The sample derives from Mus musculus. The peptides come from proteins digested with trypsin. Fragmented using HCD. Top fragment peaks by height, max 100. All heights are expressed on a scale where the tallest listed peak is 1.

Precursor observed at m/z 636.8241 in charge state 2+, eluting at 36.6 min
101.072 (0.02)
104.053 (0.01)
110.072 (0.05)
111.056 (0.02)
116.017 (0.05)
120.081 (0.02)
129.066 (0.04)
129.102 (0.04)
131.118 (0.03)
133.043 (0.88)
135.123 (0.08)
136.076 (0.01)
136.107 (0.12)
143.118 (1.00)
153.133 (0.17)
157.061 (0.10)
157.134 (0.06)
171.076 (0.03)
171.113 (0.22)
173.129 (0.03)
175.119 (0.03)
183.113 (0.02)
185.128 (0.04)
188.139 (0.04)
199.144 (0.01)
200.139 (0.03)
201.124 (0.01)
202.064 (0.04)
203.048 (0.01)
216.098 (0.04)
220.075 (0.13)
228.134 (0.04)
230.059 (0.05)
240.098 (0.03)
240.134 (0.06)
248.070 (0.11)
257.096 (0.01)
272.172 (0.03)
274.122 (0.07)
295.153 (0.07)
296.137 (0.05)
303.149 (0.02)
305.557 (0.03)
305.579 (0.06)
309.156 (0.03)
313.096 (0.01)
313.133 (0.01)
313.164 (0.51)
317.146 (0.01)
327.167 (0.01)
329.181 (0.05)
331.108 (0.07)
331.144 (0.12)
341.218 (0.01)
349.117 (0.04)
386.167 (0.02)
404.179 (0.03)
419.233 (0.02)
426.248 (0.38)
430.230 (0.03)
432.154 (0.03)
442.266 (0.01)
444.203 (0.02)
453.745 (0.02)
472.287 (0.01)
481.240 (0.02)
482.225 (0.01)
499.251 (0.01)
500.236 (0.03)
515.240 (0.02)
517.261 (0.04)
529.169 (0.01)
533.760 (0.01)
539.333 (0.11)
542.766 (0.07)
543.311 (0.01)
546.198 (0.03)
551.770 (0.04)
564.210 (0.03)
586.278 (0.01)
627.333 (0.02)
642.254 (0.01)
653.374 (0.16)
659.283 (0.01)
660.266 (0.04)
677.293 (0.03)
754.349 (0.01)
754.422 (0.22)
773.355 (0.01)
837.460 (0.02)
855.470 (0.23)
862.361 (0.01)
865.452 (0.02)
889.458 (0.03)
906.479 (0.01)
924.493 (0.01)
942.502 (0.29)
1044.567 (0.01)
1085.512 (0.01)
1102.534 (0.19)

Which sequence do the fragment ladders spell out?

The uncharged mass of the precursor at m/z 636.8241 (2+) is 1271.634 Da.

Reading from the C-terminal end, the y series starts at water plus a proton (19.018):
y1 153.133: +134.115 = K(+6.02)
y2 313.164: +160.031 = C(+57.02)
y3 426.248: +113.084 = L/I
y4 539.333: +113.085 = L/I
y5 653.374: +114.041 = N
y6 754.422: +101.048 = T
y7 855.470: +101.048 = T
y8 942.502: +87.032 = S
y9 1102.534: +160.032 = C(+57.02)
Intact peptide (MH+) less the final y ion: 170.11 = possibly A + V, or G + L/I

The b-ion series, read from the N-terminus, with a start of 1.007 (one proton):
b2 171.113: +170.106 = possibly A + V, or G + L/I
b3 331.144: +160.031 = C(+57.02)

Partial sequence: <170.106>C(+57.02)STTNLLC(+57.02)K(+6.02). L stands for leucine or isoleucine, which have the same mass.

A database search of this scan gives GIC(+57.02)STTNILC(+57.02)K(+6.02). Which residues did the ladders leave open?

GI accounts for the 170.106 gap (calc. 170.106).
Whole peptide: calculated 1271.631 Da, measured 1271.634.

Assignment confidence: 99%
Identified fragments:
143.118  a2
133.043  imm C(cam)
313.164  y2
426.248  y3
942.502  y8
855.470  y7
754.422  y6
171.113  b2
1102.534  y9
153.133  y1
653.374  y5
220.075  int(C(+57.02)S-28)
331.144  b3
136.107  y1-17
248.070  int(C(+57.02)S)
539.333  y4
135.123  y1-18
542.766  y9-18(2+)
295.153  y2-18
274.122  int(IC(+57.02))
331.108  int(C(+57.02)ST-18)
329.181  int(TNI)
230.059  int(C(+57.02)S-18)
296.137  y2-17
349.117  int(C(+57.02)ST)
228.134  int(NI)
216.098  int(TN)
551.770  y9(2+)
200.139  int(NI-28)
430.230  int(TTNI)
404.179  int(STTN)
837.460  y7-18
419.233  y7-18(2+)
303.149  a3
341.218  int(NIL)
924.493  y8-18
1085.512  y9-17
442.266  int(TNIL)
317.146  int(TTN)
313.133  b3-18